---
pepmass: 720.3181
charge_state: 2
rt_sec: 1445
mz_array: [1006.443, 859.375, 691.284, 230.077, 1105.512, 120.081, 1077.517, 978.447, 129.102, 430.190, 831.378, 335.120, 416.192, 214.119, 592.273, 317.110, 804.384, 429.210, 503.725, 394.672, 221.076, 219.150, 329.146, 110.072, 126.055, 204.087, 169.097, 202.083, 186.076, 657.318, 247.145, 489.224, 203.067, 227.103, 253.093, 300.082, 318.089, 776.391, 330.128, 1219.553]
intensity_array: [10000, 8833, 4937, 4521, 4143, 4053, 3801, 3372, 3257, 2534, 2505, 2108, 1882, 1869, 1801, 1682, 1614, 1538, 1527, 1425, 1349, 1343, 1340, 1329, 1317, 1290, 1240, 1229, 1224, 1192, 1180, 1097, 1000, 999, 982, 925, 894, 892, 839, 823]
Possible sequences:
* SDMRSNPAFVNDS 99%
Modified residues: none
Molecular formula: C58H90N18O23S
Calculated monoisotopic mass: 1438.6147 Da
Precursor error: +4.8 ppm
Intensity explained: 76%
Bond coverage: 7 of 12
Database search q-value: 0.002
Source protein: Scavenger receptor class B member 1 (LOC103524314, A0A3Q0JPK7)
Measured neutral mass: 1438.622 Da
Peak annotations: F immonium 120.081; int(PA) 169.097; int(SN) 202.083; b2+ 203.067; int(VN) 214.119; int(FV-CO) 219.150; y2+ 221.076; int(ND) 230.077; int(FV) 247.145; y3-H2O+ 317.110; int(VND) 329.146; y3+ 335.120; b7++ 394.672; b8++ 430.190; int(MRSN) 489.224; b9++ 503.725; b6+ 691.284; a8+ 831.378; b8+ 859.375; a9+ 978.447; b9+ 1006.443; a10+ 1077.517; b10+ 1105.512; b11+ 1219.553

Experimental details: The sample was taken from Diaphorina citri. The study develops methods to extract endogenous peptides from the Asian citrus psyllid, the insect vector of the bacteria causing Huanglongbing, and describes its native peptidome with a focus on candidate neuropeptides. Phenol, chloroform/methanol and TCA/acetone extraction methods were compared. Digestion enzyme: none used. Which instrument? Orbitrap Fusion Lumos.